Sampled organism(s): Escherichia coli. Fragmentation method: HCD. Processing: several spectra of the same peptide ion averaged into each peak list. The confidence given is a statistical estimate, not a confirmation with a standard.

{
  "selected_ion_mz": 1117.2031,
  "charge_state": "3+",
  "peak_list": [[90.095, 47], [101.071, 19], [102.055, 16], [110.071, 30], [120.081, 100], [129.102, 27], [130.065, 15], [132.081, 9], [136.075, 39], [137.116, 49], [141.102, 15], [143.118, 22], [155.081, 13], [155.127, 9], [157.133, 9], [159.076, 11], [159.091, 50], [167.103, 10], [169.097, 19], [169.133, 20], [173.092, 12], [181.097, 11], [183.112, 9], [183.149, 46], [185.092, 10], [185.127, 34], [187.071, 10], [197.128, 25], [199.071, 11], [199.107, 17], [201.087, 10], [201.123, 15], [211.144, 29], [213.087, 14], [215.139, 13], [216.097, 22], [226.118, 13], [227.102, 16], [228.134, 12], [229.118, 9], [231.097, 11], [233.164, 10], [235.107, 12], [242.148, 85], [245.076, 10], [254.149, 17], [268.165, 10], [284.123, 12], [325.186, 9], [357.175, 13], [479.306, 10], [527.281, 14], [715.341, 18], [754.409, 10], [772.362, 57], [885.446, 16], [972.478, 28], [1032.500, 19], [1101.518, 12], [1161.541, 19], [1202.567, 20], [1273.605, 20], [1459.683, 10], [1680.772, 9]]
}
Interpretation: FLR(+10.01)TPEYDELFSGDPIWATESIGGMGLDGR(+10.01) (firm)
Elemental formula: C137[13C]12H221N29[15N]8O48S | Backbone bonds with an ion: 16 of 29 | Protein match: Formate acetyltransferase 1 (pflB, P09373) | Organism: Escherichia coli | Residues the ladder does not order: F1-E6, Y7-D8, L10-D14, P15-I16, G24-M25, G26-L27
Marked peaks: 102.06 immonium E, 120.08 immonium F, 136.08 immonium Y, 155.08 internal AT-18, 159.09 immonium W, 173.09 internal AT, 181.10 internal TP-18, 183.11 internal SI-18, 183.15 internal PI-28, 185.09 internal DP-28, 185.13 y1, 199.11 internal TP, 201.12 internal SI, 211.14 internal PI, 213.09 internal DP, 227.10 internal PE, 228.13 internal IGG, 229.12 internal LD, 231.10 internal TE, 233.16 a2, 235.11 internal FS, 242.15 y2, 245.08 internal DE, 268.17 internal R(+10.01)T, 357.18 y3, 527.28 y5, 715.34 y7, 754.41 b6, 772.36 y8, 885.45 y9, 972.48 y10, 1032.50 b8, 1101.52 y11, 1161.54 b9, 1202.57 y12, 1273.61 y13, 1459.68 y14, 1680.77 b14